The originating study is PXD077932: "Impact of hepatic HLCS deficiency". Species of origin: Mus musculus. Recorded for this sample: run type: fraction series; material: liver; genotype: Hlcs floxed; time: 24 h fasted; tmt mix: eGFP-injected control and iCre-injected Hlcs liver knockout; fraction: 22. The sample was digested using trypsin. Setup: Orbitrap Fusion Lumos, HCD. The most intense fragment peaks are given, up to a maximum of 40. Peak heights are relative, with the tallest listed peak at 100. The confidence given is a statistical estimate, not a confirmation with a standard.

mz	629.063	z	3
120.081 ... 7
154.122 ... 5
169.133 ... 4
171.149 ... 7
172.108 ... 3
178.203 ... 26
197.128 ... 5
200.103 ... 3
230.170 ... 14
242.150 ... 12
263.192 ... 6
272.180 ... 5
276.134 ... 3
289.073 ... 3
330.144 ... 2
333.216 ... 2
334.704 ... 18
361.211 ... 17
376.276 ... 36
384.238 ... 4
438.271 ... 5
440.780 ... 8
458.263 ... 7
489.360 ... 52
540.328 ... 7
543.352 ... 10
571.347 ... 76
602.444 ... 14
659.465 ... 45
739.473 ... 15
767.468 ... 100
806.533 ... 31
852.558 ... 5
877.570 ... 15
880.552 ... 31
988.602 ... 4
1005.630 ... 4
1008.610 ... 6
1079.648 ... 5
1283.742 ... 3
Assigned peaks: 120.081 -> immonium F | 169.133 -> int PV-CO | 172.108 -> int QA-CO | 197.128 -> int PV | 200.103 -> int QA | 230.170 -> intact tag | 242.150 -> int IQ | 276.134 -> int AFG | 333.216 -> a1+ | 361.211 -> b1+ | 376.276 -> y1+ | 438.271 -> int PVIQ | 458.263 -> b2+ | 489.360 -> y2+ | 543.352 -> a3+ | 571.347 -> b3+ | 602.444 -> y3+ | 659.465 -> y4+ | 739.473 -> a5+ | 767.468 -> b5+ | 806.533 -> y5+ | 852.558 -> a6+ | 877.570 -> y6+ | 880.552 -> b6+ | 988.602 -> y7-NH3+ | 1005.630 -> y7+ | 1008.610 -> b7+ | 1079.648 -> b8+ | 1283.742 -> b10+
Interpretation: (tmt)-MPIPVIQAFGILK(tmt) (99%)
Modified residues: a TMT 6/10/11-plex tag on the N-terminus and a TMT 6/10/11-plex tag on K13; Bond coverage: 11 of 12; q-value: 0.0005; Measured neutral mass: 1884.167 Da